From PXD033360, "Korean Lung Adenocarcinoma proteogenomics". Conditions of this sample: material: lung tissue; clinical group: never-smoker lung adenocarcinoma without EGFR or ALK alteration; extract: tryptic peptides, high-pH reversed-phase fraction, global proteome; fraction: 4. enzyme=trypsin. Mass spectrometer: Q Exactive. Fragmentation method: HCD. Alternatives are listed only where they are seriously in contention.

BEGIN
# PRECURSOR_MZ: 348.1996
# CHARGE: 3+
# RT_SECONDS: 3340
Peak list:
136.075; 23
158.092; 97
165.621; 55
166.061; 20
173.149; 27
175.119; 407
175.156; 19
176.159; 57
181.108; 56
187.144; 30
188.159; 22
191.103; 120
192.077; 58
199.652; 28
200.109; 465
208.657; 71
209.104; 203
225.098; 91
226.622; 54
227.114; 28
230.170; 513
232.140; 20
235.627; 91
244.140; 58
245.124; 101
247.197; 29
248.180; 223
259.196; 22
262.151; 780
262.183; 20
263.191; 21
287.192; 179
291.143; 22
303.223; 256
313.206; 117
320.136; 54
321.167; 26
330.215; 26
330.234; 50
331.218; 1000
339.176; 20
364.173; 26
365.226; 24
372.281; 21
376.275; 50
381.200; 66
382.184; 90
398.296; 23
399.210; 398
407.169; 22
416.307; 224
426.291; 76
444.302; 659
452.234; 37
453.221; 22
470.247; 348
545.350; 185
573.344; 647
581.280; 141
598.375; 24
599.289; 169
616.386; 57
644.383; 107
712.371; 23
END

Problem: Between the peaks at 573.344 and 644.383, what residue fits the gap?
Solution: The gap amounts to 71.039; the matching residue is alanine (A) at residue mass 71.037.

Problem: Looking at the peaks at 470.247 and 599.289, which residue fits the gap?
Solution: A gap of 129.042 fits glutamate (E), residue mass 129.043.

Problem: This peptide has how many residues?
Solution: Its length is 7 residues.

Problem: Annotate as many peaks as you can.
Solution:
* 175.119 = y1 +R
* 262.151 = y2 +S
* 399.210 = y3 +H
* 200.109 = y3(2+)
* 470.247 = y4 +A
* 235.627 = y4(2+)
* 599.289 = y5 +E
* 712.371 = y6 +I
* 331.218 = b1 +[TMT6plex]-T
* 444.302 = b2 +I
* 573.344 = b3 +E
* 644.383 = b4 +A
* 158.092 = y1-NH3
* 244.140 = y2-H2O
* 245.124 = y2-NH3
* 381.200 = y3-H2O
* 382.184 = y3-NH3
* 191.103 = y3-H2O(2+)
* 452.234 = y4-H2O
* 453.221 = y4-NH3
* 226.622 = y4-H2O(2+)
* 227.114 = y4-NH3(2+)
* 581.280 = y5-H2O
* 291.143 = y5-H2O(2+)
* 426.291 = b2-H2O
* 303.223 = a1
* 416.307 = a2
* 545.350 = a3
* 616.386 = a4
* 181.108 = internal-AH-CO
* 209.104 = internal-AH
* 225.098 = internal-HS
* 230.170 = cleaved tag

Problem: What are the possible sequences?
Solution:
- [TMT6plex]-TIEAHSR	99%

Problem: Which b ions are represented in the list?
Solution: b1, b2, b3 and b4.